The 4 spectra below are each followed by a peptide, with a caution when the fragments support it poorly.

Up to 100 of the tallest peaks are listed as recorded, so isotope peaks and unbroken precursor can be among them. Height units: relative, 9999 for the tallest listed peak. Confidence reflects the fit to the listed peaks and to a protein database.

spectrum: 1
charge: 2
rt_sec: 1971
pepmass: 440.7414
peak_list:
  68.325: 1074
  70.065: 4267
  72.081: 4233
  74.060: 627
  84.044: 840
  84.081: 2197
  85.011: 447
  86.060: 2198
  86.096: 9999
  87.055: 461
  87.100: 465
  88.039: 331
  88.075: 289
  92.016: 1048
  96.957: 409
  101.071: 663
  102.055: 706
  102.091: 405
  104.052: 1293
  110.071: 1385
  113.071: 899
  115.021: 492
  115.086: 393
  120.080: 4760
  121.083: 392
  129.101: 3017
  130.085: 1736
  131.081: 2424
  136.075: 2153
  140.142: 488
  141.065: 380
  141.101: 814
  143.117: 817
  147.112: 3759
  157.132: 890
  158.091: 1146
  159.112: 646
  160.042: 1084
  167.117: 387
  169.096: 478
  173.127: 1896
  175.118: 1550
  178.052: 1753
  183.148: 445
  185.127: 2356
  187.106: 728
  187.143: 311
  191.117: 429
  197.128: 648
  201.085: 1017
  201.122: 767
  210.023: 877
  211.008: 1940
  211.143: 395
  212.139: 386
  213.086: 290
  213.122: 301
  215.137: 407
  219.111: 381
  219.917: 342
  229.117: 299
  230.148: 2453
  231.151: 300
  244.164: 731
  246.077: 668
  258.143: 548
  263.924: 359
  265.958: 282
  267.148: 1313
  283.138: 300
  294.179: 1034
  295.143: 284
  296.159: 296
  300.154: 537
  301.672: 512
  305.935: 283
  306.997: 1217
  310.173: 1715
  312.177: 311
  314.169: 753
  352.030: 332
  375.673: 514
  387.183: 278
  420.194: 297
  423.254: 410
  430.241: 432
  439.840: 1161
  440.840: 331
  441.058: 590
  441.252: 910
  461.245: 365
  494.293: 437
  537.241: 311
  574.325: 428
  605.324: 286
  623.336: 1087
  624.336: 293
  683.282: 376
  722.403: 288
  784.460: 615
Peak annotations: y1 147.112; y2 310.173; y3 423.254; y4 494.293; y5 623.336; y6 722.403; b2 258.143; b3 387.183; y1-H2O 129.101; y1-NH3 130.085; y5-H2O 605.324; a1 131.081; a2 230.148; int. EAL-H2O 296.159; int. VEA 300.154; int. EAL 314.169; imm. V 72.081; imm. T 74.060; imm. E-H2O 84.044; imm. K-NH3 84.081; imm. L/I 86.096; imm. E 102.055; imm. Y 136.075; imm. L/I isotope 87.100; a2 isotope 231.151; y5 isotope 624.336
Hits:
- (cam)-TVEALYK (likely, 70%)

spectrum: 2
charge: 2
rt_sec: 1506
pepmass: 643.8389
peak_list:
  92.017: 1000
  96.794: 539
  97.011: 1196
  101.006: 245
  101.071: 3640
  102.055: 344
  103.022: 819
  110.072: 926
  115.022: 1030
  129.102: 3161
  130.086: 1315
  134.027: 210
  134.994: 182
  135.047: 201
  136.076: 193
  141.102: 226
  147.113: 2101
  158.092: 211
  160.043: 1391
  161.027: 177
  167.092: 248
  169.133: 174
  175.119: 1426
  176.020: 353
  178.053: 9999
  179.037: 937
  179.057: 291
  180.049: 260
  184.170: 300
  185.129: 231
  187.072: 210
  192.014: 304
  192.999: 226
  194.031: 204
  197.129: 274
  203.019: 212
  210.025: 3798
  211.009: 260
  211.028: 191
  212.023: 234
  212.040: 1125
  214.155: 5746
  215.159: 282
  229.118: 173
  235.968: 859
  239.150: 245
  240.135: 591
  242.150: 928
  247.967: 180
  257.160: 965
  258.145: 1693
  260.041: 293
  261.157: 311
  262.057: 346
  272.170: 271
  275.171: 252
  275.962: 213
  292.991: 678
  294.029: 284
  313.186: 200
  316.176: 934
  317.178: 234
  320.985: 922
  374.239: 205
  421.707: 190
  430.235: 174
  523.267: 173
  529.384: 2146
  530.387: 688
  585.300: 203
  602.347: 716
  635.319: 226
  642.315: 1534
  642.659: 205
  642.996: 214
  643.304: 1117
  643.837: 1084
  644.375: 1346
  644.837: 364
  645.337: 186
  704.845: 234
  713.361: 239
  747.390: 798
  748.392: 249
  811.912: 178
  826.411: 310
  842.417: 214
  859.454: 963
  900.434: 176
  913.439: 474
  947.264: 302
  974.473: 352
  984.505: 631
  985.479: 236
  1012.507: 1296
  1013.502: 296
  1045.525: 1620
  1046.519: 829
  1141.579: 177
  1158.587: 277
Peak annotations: y1 147.113; y2 275.171; y3 374.239; y7 859.454; y7^2+ 430.235; y9 1045.525; y9^2+ 523.267; b2 242.150; b3 313.186; b6 713.361; b7^2+ 421.707; b8 913.439; b9 1012.507; y1-H2O 129.102; y1-NH3 130.086; y2-H2O 257.160; y2-NH3 258.145; y10-NH3 1141.579; a1 101.071; a2 214.155; a9 984.505; precursor-NH3^2+ 635.319; precursor^2+ 643.837; imm. E 102.055; a2 isotope 215.159; b9 isotope 1013.502
Hits:
- (cam)-ALADEREAVQK (likely, 70%)

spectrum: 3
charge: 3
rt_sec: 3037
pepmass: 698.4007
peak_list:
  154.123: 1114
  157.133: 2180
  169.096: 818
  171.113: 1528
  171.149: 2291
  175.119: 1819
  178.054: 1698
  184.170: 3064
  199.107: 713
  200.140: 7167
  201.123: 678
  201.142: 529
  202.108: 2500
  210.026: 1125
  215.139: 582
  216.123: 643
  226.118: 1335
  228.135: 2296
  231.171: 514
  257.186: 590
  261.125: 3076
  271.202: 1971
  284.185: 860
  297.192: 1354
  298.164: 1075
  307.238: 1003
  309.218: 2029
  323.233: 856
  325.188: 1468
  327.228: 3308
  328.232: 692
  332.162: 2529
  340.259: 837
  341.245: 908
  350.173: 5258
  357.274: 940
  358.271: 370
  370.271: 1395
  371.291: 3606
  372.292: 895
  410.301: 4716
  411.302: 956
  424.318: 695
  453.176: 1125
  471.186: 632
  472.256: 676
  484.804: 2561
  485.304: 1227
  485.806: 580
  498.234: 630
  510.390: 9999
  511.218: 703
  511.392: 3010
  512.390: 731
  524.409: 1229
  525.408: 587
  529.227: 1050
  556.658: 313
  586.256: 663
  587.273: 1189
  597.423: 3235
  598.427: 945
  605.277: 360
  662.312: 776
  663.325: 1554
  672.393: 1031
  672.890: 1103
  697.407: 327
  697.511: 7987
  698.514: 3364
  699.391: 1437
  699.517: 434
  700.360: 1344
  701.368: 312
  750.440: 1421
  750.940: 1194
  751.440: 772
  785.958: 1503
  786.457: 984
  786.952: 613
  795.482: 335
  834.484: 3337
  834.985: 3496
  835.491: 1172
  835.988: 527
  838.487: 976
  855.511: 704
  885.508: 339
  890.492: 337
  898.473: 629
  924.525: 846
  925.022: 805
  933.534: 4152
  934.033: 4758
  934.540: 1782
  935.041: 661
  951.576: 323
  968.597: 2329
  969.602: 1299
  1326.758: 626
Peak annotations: y1 175.119; y7 855.511; y8 968.597; y8^2+ 484.804; y11^2+ 672.393; y13^2+ 750.440; y14^2+ 785.958; y15^2+ 834.484; y17^2+ 933.534; b2 228.135; b3 325.188; y7-NH3 838.487; y8-NH3 951.576; y11-NH3 1326.758; y17-H2O^2+ 924.525; a2 200.140; a3 297.192; int. PAG 226.118; int. PAGVF 472.256; a2 isotope 201.142; y8^2+ isotope 485.304; y8^2+ 2nd isotope 485.806; y11^2+ isotope 672.890; y13^2+ isotope 750.940; y13^2+ 2nd isotope 751.440; y14^2+ isotope 786.457; y14^2+ 2nd isotope 786.952; y15^2+ isotope 834.985; y15^2+ 2nd isotope 835.491; y15^2+ 3rd isotope 835.988; y17-H2O^2+ isotope 925.022; y17^2+ isotope 934.033; y17^2+ 2nd isotope 934.540; y17^2+ 3rd isotope 935.041; y8 isotope 969.602
Hits:
- (cam)-VAPTPAGVFIDIPISNIRR (likely, 65%)

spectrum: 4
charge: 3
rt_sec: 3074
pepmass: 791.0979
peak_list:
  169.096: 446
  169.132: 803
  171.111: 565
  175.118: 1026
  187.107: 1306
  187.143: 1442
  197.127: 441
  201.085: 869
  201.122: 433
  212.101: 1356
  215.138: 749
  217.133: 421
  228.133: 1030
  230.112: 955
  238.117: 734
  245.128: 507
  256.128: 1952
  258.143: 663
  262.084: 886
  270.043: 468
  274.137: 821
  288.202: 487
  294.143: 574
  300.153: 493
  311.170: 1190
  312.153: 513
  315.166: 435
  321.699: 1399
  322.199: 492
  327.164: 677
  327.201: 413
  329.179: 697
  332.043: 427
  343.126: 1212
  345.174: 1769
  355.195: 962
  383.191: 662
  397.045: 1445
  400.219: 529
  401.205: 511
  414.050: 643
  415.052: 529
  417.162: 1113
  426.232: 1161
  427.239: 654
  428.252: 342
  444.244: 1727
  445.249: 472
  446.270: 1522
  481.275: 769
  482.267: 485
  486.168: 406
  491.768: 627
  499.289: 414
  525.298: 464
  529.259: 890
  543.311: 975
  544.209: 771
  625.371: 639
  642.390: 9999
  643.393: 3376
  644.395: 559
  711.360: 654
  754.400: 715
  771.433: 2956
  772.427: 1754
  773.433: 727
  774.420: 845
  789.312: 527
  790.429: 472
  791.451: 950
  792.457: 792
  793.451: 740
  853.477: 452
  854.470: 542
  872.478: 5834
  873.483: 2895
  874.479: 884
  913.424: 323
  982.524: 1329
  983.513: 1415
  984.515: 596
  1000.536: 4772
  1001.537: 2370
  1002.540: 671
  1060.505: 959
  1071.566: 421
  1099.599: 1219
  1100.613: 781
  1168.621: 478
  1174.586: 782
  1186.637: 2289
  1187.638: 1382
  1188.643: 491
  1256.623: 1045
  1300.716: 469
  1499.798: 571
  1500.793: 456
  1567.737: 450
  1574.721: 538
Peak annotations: y1 175.118; y2 288.202; y4 446.270; y6 642.390; y6^2+ 321.699; y7 771.433; y8 872.478; y9 1000.536; y10 1099.599; y11 1186.637; y14 1499.798; b2 187.107; b3 274.137; b5 444.244; b6 543.311; b11 1071.566; y9-H2O 982.524; y9-NH3 983.513; y9-H2O^2+ 491.768; y11-H2O 1168.621; b2-H2O 169.096; b3-H2O 256.128; b4-H2O 355.195; b5-H2O 426.232; b6-H2O 525.298; b8-H2O 754.400; b9-H2O 853.477; int. PV-CO 169.132; int. VA 171.111; int. TI-CO 187.143; int. PV 197.127; int. AE 201.085; int. TV 201.122; int. QT-H2O 212.101; int. TI 215.138; int. VQ 228.133; int. QT 230.112; int. SVA 258.143; int. VAE 300.153; int. VQT-H2O 311.170; int. SVQ 315.166; int. VQT 329.179; int. SSVA 345.174; int. EPVG 383.191; int. AVQT 400.219; y6^2+ isotope 322.199; b5-H2O isotope 427.239; b5 isotope 445.249; y6 isotope 643.393; y6 2nd isotope 644.395; y8 isotope 873.483; y8 2nd isotope 874.479; y9-NH3 isotope 984.515; y9 isotope 1001.537; y9 2nd isotope 1002.540; y11 isotope 1187.638; y11 2nd isotope 1188.643; y14 isotope 1500.793
Hits:
- VSSVAVQTVAEISVQTEPVGTIR as its M+1 isotope (confident, 98%)

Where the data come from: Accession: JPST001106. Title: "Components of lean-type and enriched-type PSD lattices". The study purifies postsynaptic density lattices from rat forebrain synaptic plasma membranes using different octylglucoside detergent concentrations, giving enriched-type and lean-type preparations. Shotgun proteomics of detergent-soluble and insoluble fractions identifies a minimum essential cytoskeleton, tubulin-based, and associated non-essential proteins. Synaptic plasma membrane treated with octylglucoside; chloroform/methanol precipitation; MPEX PTS-soluble and insoluble fractions; reduction, alkylation, trypsin digestion; C18 cleanup; Easy nLC1000 with Q Exactive Plus; Mascot search against rat SwissProt. Proteolysis was carried out with trypsin. Ions fragmented via HCD.